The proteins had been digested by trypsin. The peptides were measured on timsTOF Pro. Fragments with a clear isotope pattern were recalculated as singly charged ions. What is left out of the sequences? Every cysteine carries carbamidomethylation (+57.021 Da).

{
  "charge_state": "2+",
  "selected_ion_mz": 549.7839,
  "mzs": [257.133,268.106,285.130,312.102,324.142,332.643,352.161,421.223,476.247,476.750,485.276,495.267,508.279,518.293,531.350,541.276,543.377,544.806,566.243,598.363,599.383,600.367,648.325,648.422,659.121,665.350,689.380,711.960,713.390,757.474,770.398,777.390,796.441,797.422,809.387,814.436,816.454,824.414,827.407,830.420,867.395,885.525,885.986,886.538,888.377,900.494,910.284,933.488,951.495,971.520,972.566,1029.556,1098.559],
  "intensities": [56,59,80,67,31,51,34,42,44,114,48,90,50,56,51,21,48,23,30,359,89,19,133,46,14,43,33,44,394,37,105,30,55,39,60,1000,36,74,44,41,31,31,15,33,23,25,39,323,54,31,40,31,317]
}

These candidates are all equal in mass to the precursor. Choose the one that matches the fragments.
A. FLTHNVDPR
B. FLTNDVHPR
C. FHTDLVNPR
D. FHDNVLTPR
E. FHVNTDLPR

C, i.e. FHTDLVNPR.

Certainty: 0.99
What each peak is:
- 257.133: a2
- 285.130: b2
- 476.247: y8++
- 485.276: y4
- 541.276: precursor-NH3++
- 598.363: y5
- 713.390: y6
- 796.441: y7-H2O
- 797.422: y7-NH3
- 809.387: b7-H2O
- 814.436: y7
- 827.407: b7
- 933.488: y8-H2O
- 951.495: y8
- 1098.559: precursor